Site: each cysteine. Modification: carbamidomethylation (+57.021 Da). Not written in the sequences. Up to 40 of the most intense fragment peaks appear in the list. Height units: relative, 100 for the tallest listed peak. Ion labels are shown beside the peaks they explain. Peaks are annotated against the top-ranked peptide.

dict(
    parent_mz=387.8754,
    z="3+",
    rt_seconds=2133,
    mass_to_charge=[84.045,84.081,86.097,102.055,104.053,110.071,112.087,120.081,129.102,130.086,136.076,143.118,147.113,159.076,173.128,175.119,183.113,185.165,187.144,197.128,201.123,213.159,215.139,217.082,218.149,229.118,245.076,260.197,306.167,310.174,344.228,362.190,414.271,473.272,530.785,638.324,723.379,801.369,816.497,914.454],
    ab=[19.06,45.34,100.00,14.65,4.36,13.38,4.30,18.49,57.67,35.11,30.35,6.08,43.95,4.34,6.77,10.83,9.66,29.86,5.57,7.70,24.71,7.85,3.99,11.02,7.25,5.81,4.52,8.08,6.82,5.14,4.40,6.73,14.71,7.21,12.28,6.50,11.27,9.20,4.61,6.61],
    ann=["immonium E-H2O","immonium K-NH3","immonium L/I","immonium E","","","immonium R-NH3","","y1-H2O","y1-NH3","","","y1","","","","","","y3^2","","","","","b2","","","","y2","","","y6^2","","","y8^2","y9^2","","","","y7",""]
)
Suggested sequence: TDEEARSLLK 99%
Error: +0.6 ppm
Intensity explained: 59%
Bond coverage: 7 of 9
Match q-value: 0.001
Measured neutral mass: 1160.604 Da
Residues the ladder does not order: A5-S7

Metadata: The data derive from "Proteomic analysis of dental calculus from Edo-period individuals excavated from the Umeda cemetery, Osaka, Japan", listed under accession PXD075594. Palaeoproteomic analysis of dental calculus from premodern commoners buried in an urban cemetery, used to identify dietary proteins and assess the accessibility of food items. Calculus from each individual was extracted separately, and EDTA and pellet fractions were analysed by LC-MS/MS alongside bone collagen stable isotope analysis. Conditions of this sample: organism: Homo sapiens; material: dental calculus (archaeological). The digest was prepared with trypsin. MS/MS on Q Exactive Plus, fragmentation by HCD.